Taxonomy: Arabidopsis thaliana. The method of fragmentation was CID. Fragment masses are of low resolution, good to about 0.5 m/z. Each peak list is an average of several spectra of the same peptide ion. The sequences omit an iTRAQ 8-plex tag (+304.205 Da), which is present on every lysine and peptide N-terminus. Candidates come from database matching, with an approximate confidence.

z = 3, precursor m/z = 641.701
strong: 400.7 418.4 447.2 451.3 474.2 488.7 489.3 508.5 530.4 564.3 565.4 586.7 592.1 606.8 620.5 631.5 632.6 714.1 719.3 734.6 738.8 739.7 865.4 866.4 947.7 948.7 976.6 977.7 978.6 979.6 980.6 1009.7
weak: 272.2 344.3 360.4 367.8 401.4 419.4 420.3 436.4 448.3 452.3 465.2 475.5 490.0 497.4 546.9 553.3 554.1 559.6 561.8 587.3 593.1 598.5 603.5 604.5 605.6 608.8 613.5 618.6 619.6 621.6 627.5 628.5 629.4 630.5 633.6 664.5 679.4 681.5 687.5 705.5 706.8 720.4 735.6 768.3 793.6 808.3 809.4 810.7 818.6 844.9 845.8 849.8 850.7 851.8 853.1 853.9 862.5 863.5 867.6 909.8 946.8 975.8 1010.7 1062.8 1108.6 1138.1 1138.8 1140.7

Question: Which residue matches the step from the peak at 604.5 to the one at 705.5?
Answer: Subtraction gives 101.0, which matches the residue mass of threonine (T) (101.0).

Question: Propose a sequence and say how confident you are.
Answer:
* ISVTLEPKPDES, probability 0.99

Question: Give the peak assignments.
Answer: b1 (418.4), b1 isotope (419.4), y4 (447.2), y4 isotope (448.3), b6++ (474.2), y6++ (488.7), b3 (604.5), b4-H2O (687.5), b4 (705.5), b8++ (738.8), b5 (818.6), b6 (947.7), b6 isotope (948.7), y6 (976.6), y6 isotope (977.7)

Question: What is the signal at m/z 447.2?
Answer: m/z: 447.2 | Ion: y4 | Description: the last 4 residues (PDES), charge 1+

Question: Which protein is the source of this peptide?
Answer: Protease Do-like 1, chloroplastic (DEGP1, O22609), residues 428 to 439.

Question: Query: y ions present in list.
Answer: y4 and y6.

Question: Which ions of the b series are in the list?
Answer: b1, b3, b4, b5, b6 and b8.